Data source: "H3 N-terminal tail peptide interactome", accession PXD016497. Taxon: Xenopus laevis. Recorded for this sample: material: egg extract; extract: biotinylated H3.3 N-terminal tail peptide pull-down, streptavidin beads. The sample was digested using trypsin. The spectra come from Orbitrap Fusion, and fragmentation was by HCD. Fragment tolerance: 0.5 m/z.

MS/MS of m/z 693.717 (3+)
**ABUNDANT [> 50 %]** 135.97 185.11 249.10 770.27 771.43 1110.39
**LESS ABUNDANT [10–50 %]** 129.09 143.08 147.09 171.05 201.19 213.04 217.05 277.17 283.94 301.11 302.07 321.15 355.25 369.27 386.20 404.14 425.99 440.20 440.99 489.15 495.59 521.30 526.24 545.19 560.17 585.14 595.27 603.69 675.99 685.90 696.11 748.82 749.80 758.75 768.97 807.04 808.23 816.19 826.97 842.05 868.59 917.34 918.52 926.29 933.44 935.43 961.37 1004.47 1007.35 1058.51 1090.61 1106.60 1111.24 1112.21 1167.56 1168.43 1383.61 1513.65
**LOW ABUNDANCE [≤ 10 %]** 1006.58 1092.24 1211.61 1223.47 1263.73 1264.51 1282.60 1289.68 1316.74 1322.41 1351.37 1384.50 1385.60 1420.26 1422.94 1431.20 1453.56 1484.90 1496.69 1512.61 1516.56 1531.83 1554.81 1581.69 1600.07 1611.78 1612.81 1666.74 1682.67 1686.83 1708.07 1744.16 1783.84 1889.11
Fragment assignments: 147.09 (y1 +K), 489.15 (y4 +DKV), 560.17 (y5 +A), 770.27 (y7 +PL), 1004.47 (y9 +SF), 1167.56 (y10 +Y), 1282.60 (y11 +D), 1383.61 (y12 +T), 1512.61 (y13 +E), 1611.78 (y14 +V), 1682.67 (y15 +A), 842.05 (y15²⁺), 213.04 (b2 +VL), 283.94 (b3 +A), 696.11 (b7), 129.09 (y1-H2O), 1264.51 (y11-H2O), 185.11 (a2), 440.20 (a5), 917.34 (y8 or b17²⁺), 135.97 (imm. Y), 1384.50 (y12 13C)
Likeliest peptide: VLAIAVETDYSFPLADKVK (prob. 99%)
Modified residues: none | Calculated mass: 2078.1300 Da | Explained intensity: 32% | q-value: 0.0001 | Measured neutral mass: 2078.129 Da | Order not shown by the fragments: V1-L2, S11-F12, P13-L14, D16-V18